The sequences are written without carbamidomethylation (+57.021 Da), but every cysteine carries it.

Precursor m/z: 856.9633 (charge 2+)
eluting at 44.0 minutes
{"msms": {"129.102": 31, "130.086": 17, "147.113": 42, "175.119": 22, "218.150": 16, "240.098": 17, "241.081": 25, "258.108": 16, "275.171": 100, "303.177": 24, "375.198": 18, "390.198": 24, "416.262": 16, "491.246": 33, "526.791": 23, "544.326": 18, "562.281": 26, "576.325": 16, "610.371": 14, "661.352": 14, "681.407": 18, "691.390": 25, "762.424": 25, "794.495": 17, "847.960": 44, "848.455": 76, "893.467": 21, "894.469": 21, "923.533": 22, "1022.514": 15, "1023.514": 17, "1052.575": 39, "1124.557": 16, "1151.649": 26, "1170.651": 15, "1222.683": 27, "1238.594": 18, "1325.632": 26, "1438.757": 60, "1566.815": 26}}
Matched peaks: y_1-H2O 129.10, y_1-NH3 130.09, y_1 147.11, y_2 218.15, y_3 275.17, y_4 390.20, y_5 491.25, b_10^2 526.79, y_6 562.28, b_11^2 576.33, b_6 610.37, y_7 661.35, b_7 681.41, b_8 794.50, precursor-H2O^2 847.96, precursor-NH3^2 848.46, b_9 923.53, b_10 1052.58, b_11 1151.65, b_12 1222.68, b_14 1438.76, b_16 1566.82
Top hit: RGSLPVALEEVATDGAK [99%]
Modifications: none | Chemical formula: C73H125N21O26 | Calculated mass: 1711.9105 Da | Share of listed intensity explained: 67% | Backbone bonds with an ion: 11 of 16 | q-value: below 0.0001 | Taxon: Photorhabdus laumondii | Stretches of unproven order: R1-V6

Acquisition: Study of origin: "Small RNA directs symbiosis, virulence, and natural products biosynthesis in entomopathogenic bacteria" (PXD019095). Species of origin: Photorhabdus laumondii. The protease used was trypsin. Instrument: Q Exactive.